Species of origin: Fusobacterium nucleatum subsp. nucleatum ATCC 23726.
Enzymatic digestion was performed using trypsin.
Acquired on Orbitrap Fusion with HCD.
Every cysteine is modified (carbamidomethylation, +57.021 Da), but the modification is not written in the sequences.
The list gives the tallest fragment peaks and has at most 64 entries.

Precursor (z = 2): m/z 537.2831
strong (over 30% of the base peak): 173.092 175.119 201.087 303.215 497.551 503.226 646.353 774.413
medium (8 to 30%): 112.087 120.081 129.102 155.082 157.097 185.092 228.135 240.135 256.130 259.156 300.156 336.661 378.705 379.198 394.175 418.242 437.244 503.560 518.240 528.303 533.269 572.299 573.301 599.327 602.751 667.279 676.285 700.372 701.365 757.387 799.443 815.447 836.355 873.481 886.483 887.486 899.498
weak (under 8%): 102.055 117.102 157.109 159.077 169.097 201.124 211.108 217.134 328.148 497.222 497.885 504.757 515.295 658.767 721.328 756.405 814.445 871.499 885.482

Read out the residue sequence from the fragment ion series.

The neutral mass is 1072.552 Da for the 2+ precursor at m/z 537.2831.

y ions in order from the C-terminus, measured from water plus a proton (19.018):
y1 175.119: +156.101 = R
y2 303.215: +128.096 = K
y3 418.242: +115.027 = D
y4 533.269: +115.027 = D
y5 646.353: +113.084 = L/I
y6 774.413: +128.060 = Q
y7 873.481: +99.068 = V
What is left from the last y ion to MH+: 200.08 = a gap consistent with A + E

From a start of one proton (1.007), the b ions read from the N-terminal end:
b2 201.087: +200.080 = a gap consistent with A + E
b3 300.156: +99.069 = V

What the steps support is [200.080]VQLDDKR; they leave the rest open. L = Leu or Ile.

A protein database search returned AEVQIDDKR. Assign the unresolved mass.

200.080: AE, 200.080 by calculation
Whole peptide: calculated 1072.551 Da, measured 1072.552.

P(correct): 0.99
Ion assignments:
175.119 → y1
303.215 → y2
418.242 → y3
533.269 → y4
646.353 → y5
774.413 → y6
873.481 → y7
437.244 → y7^2
201.087 → b2
300.156 → b3
157.109 → y1-H2O
756.405 → y6-H2O
757.387 → y6-NH3
378.705 → y6-H2O^2
379.198 → y6-NH3^2
173.092 → a2
228.135 → internal VQ
102.055 → Imm-E
112.087 → Imm-R-NH3